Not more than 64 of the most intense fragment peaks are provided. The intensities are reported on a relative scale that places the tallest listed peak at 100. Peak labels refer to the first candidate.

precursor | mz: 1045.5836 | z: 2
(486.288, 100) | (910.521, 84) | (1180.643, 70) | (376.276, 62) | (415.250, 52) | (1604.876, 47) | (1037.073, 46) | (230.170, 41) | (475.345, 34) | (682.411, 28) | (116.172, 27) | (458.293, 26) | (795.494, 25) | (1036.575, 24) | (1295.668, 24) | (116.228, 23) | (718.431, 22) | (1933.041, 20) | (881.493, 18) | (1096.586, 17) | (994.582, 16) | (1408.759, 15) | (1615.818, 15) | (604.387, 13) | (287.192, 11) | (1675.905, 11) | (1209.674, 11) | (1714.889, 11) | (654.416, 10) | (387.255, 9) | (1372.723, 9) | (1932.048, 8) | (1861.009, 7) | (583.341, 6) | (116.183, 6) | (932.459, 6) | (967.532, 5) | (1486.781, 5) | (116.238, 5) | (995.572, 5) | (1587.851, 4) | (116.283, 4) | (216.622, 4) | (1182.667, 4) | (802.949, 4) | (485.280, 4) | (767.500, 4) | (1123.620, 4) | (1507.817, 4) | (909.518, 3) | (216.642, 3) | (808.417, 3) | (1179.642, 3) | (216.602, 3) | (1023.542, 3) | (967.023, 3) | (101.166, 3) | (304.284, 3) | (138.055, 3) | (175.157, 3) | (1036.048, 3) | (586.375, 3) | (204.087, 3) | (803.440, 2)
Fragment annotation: {"486.288": "b3", "910.521": "b7", "1180.643": "y8", "376.276": "y1", "415.250": "b2", "1604.876": "y12", "1037.073": "prec-NH3^2", "230.170": "cleaved tag", "475.345": "y2", "682.411": "b5", "458.293": "a3", "795.494": "b6", "1036.575": "prec-H2O^2", "1295.668": "y9", "718.431": "y4", "881.493": "y5", "1096.586": "b9", "994.582": "y6", "1408.759": "y10", "1615.818": "b13", "604.387": "y3", "287.192": "b1", "1675.905": "y13", "1209.674": "b10", "1714.889": "b14", "654.416": "a5", "387.255": "a2", "1372.723": "b11", "583.341": "b4", "1486.781": "b12", "1587.851": "y12-NH3", "802.949": "y12^2", "767.500": "a6", "1123.620": "y7", "1507.817": "y11", "586.375": "y3-H2O"}
Suggested sequence: [TMT6plex]-GQAPVIDGELYNEVK[TMT6plex]
How sure: 99%
Mods: a TMT 6/10/11-plex tag on the N-terminus and a TMT 6/10/11-plex tag on K15; Chemical formula: C88[13C]8H154N20[15N]2O29; Theoretical neutral mass: 2089.1461 Da; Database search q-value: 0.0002; Protein's organism: Rattus norvegicus; Order not fixed by the main ion series: none

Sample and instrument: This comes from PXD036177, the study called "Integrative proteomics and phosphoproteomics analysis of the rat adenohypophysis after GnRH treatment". Derived from Rattus norvegicus. Recorded for this sample: material: adenohypophysis; multiplexed conditions: negative control and GnRH (gonadorelin) treated. Proteins were proteolysed with trypsin. Acquisition: HCD on Q Exactive HF.